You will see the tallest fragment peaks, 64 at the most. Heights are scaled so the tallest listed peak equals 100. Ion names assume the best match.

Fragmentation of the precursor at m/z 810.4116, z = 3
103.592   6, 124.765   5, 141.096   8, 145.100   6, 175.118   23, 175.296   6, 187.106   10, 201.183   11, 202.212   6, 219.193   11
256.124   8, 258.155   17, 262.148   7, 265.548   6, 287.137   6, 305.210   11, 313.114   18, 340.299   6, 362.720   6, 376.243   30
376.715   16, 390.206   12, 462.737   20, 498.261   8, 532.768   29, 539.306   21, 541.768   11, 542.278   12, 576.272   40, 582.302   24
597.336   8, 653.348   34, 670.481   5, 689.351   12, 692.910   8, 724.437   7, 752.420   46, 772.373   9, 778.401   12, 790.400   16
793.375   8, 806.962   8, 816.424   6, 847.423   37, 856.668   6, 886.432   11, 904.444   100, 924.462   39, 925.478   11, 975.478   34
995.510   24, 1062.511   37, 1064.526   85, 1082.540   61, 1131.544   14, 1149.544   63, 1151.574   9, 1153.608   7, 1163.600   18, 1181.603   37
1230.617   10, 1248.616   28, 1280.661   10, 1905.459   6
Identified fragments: 175.118 y1+ +R; 390.206 y3+ +NT; 576.272 y5+ +GE; 689.351 y6+ +L; 790.400 y7+ +T; 847.423 y8+ +G; 904.444 y9+ +G; 975.478 y10+ +A; 1062.511 y11+ +S; 1149.544 y12+ +S; 1248.616 y13+ +V; 376.243 b1+ +(itraq8)-A; 539.306 b2+ +Y; 653.348 b4+ +GG; 752.420 b5+ +V; 924.462 b7+ +GD; 995.510 b8+ +A; 1082.540 b9+ +S; 1181.603 b10+ +V; 1280.661 b11+ +V; 258.155 y2-H2O+; 886.432 y9-H2O+; 1131.544 y12-H2O+; 1230.617 y13-H2O+; 1064.526 b9-H2O+; 1163.600 b10-H2O+; 1153.608 a10+; 187.106 internal-SV; 305.210 tag ion
Proposed sequence: (itraq8)-AYGGVGDASVVSSAGGTLGENTR (confidence 0.99)
Mods: an iTRAQ 8-plex tag on the N-terminus | Chemical formula: C94[13C]7H165N30[15N]O38 | Intensity explained: 72% | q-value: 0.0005 | Protein match: PDZ domain-containing protein (PHATRDRAFT_47657, B7G4F8) | Order not shown by the fragments: G6-D7, G19-E20, N21-T22

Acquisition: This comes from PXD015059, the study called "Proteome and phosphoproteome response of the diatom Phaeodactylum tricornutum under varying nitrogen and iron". The sample was sourced from Phaeodactylum tricornutum. The sample: material: cells. The digesting enzyme was trypsin. Mass spectrometer used: LTQ Orbitrap Velos.